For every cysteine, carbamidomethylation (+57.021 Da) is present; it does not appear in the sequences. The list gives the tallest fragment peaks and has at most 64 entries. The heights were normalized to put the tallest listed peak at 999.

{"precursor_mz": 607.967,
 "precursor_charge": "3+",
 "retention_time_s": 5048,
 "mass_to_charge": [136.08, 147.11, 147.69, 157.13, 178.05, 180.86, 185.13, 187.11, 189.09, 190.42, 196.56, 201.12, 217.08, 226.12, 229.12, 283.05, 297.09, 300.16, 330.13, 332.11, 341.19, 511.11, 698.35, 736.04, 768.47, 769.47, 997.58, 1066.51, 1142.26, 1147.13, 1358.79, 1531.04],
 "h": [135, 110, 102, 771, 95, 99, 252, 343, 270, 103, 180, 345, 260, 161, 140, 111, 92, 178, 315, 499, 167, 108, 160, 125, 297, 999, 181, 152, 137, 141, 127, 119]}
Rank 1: AIDVDIEGPDVDIEGHK
Reliability: 0.90
Elemental formula: C78H124N20O30; Calculated monoisotopic mass: 1820.8792 Da; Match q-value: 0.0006; Precursor neutral mass: 1820.879 Da
Marked peaks:
147.11 → y1
157.13 → a2
185.13 → b2
300.16 → b3
330.13 → internal DVD
341.19 → y3
698.35 → y6
1066.51 → y10

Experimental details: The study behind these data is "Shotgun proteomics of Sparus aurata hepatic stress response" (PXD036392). Sample source (organism): Sparus aurata. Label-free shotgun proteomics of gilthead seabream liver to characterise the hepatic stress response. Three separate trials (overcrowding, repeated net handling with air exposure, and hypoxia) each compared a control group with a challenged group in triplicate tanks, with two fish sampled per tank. Experimental condition: material: liver; trial: net handling; time: 45 days. Cleavage enzyme: trypsin. Acquisition instrument: Q Exactive.